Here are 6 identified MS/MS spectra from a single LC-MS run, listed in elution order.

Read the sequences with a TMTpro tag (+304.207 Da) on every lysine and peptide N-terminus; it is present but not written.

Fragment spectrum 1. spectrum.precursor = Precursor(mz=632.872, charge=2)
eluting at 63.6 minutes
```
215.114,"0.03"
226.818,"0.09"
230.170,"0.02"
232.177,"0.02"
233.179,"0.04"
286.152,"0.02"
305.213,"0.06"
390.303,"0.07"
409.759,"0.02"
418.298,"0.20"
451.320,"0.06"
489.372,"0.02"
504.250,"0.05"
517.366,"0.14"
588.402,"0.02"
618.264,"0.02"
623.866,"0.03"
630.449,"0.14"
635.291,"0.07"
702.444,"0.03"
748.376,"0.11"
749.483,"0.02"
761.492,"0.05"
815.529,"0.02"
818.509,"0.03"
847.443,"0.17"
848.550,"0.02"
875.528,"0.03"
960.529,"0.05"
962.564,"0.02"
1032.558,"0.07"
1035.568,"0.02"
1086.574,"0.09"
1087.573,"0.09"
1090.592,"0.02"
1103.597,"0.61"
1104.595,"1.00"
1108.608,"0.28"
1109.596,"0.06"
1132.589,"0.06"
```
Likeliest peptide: LVIMGGSAGR 0.99
Molecular formula: C48[13C]7H98N14[15N]2O15S; Residues the ladder does not order: A8-R10
Fragment ions: 418.298 b_1, 847.443 y_9, 630.449 b_3, 517.366 b_2, 748.376 y_8, 390.303 a_1, 635.291 y_7, 305.213 whole tag, 504.250 y_6, 761.492 b_4, 818.509 b_5, 623.866 precursor-H2O++, 215.114 y_2-NH3, 875.528 b_6, 286.152 y_3-NH3, 489.372 a_2, 618.264 y_7-NH3, 962.564 b_7

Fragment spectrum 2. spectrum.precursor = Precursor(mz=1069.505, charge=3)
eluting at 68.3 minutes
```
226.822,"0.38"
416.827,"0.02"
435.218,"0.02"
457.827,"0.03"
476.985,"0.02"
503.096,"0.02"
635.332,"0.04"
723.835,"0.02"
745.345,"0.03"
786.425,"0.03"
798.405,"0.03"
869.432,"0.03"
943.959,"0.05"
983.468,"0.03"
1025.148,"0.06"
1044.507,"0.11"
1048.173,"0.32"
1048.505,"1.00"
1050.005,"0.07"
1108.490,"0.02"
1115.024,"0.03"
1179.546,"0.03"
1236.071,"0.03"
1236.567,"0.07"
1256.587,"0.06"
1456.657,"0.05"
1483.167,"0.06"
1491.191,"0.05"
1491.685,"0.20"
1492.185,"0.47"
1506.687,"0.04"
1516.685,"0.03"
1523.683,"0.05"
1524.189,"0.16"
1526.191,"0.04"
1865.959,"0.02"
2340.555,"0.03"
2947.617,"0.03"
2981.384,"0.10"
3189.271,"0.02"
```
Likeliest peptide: SNEYANLVGGERYEPDEENPM(+15.99)LGFR 0.90
Molecular formula: C132[13C]7H209N35[15N]2O48S; Residues the ladder does not order: S1-E3, L7-E14, P15-D16, E17-N19, P20-F24
Fragment ions: 1048.505 precursor-CH4SO+++ 13C, 1048.173 precursor-CH4SO+++, 1044.507 y_9-CH4SO, 1050.005 b_16++, 1236.567 b_19++ 13C, 1256.587 y_11-CH4SO, 943.959 b_14++, 635.332 b_3, 1236.071 b_19++, 983.468 b_6, 798.405 b_4, 786.425 y_7-CH4SO, 1516.685 b_24++, 869.432 b_5, 1108.490 y_9

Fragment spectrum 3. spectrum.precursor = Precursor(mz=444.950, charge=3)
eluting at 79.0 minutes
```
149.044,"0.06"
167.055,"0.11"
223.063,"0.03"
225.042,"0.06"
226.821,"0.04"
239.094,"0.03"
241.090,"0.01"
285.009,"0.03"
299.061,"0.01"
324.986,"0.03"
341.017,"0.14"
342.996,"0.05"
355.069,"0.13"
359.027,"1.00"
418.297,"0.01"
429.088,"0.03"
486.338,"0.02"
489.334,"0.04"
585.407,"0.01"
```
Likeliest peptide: LAMQVVVLR 0.90
Molecular formula: C54[13C]7H110N14[15N]2O14S; Residues the ladder does not order: M3-Q4, V6-R9
Fragment ions: 489.334 b_2, 486.338 y_4, 585.407 y_5, 418.297 b_1

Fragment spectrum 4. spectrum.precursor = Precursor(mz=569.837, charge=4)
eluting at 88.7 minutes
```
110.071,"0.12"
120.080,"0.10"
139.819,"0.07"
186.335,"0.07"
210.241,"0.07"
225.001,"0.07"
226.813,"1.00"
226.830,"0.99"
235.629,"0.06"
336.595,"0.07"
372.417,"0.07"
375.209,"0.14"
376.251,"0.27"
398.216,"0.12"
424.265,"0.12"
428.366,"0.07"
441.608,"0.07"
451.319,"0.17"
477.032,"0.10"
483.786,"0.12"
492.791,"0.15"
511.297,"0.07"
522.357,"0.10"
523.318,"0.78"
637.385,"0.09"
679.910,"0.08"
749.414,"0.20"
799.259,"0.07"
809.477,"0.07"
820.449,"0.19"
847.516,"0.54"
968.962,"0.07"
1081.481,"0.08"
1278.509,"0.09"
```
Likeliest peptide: AFPEAVLFIHPLDAK 0.99
Molecular formula: C97[13C]14H172N20[15N]4O26; Residues the ladder does not order: P3-E4, V6-I9, P11-L12
Fragment ions: 523.318 b_2, 847.516 y_5, 376.251 b_1, 749.414 b_4, 820.449 b_5, 451.319 y_1, 492.791 y_6++, 398.216 int. FIH, 424.265 y_5++, 483.786 y_6-H2O++, 110.071 imm H, 120.080 imm F, 522.357 y_2, 637.385 y_3

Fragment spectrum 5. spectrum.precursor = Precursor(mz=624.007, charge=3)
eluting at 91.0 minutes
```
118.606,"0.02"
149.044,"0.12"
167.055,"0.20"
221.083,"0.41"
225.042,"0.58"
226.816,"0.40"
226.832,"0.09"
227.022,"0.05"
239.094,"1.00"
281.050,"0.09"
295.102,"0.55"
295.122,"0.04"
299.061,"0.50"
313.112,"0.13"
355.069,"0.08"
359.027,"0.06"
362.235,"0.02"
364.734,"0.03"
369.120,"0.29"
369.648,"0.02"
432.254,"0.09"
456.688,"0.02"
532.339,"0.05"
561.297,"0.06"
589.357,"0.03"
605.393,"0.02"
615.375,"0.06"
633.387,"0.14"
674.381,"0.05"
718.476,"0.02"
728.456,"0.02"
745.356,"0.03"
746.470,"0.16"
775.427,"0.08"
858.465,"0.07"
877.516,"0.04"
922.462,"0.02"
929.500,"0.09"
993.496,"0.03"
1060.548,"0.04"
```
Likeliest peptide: GLGTLMAM(+15.99)TLESVAR 0.90
Molecular formula: C73[13C]7H141N19[15N]2O25S2; Residues the ladder does not order: L2-G3, S12-R15
Fragment ions: 746.470 b_5, 633.387 b_4, 432.254 y_4, 929.500 y_9-CH4SO, 775.427 y_7, 858.465 y_8-CH4SO, 615.375 b_4-H2O, 561.297 y_5, 674.381 y_6, 532.339 b_3, 877.516 b_6, 993.496 y_9, 922.462 y_8, 362.235 b_1, 728.456 b_5-H2O, 605.393 a_4, 718.476 a_5

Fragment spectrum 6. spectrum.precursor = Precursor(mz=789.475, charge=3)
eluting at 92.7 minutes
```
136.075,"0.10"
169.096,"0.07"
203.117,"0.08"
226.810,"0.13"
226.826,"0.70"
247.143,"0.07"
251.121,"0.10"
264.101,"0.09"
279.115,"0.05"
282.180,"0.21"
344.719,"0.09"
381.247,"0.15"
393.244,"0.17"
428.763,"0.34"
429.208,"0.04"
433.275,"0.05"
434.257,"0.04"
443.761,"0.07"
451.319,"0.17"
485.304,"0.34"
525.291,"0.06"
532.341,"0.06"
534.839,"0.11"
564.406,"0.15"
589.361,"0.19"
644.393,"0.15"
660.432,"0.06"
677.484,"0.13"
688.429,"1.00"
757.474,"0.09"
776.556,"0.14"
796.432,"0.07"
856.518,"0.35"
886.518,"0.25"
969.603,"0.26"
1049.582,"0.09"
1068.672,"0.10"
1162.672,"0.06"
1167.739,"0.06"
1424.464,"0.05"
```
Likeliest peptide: EPIIEYLNSNIVLLK 0.99
Molecular formula: C98[13C]14H186N20[15N]4O30; Residues the ladder does not order: P2-I3, N8-I11
Fragment ions: 886.518 b_5, 451.319 y_1, 564.406 y_2, 644.393 b_3, 776.556 y_4, 677.484 y_3, 136.075 imm Y, 757.474 b_4, 1049.582 b_6, 1162.672 b_7, 429.208 int. LNSN, 434.257 b_1

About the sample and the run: Cleaved with trypsin. Data acquired on Orbitrap Fusion Lumos.